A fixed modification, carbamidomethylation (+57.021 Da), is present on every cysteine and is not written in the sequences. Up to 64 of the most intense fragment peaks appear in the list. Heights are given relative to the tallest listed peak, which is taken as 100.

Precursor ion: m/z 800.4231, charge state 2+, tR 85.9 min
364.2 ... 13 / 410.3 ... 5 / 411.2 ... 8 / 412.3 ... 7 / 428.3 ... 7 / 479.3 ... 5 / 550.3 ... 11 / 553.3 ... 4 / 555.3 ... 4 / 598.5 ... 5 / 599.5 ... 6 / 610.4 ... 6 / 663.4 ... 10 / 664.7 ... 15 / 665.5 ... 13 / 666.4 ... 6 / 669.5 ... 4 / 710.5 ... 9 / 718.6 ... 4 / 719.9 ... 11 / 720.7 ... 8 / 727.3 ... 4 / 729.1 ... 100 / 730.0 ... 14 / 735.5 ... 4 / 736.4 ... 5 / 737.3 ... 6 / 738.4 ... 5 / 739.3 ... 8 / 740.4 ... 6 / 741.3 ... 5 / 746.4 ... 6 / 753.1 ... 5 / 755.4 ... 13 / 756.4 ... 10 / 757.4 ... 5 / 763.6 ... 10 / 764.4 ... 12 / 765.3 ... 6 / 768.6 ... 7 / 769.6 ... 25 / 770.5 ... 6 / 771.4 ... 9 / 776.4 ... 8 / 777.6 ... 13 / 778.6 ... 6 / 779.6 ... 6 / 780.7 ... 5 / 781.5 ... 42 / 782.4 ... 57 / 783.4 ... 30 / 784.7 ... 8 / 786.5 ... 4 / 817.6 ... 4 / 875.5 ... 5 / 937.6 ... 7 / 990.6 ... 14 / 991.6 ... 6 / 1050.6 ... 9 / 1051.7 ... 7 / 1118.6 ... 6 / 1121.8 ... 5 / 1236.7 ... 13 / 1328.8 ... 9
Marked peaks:
y3 +CGK: 364.2
y4 +D: 479.3
y5 +A: 550.3
y6 +I: 663.4
y7 +I: 776.4
y8 +V: 875.5
y9 +D: 990.6
y10 +K: 1118.6
y12 +PL: 1328.8
y13^2+ +K: 729.1
b5: 610.4
b8 +DVI: 937.6
b9 +I: 1050.6
b10 +A: 1121.8
b11 +D: 1236.7
y9 isotope: 991.6
b9 isotope: 1051.7
Putative peptide: [+27.9949]-DKPLKDVIIADCGK - 80%
Observed mass: 1598.832 Da

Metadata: The origin of the sample is Homo sapiens. Recorded for this sample: material: carotid atherosclerotic plaque tissue; clinical group: carotid atherosclerosis; method: SDS-PAGE in-gel tryptic digest, label-free LC-MS/MS; fraction: gel band 22. Proteins were subjected to digestion with trypsin. Fragmentation was carried out by CID. Fragment tolerance: 0.5 m/z.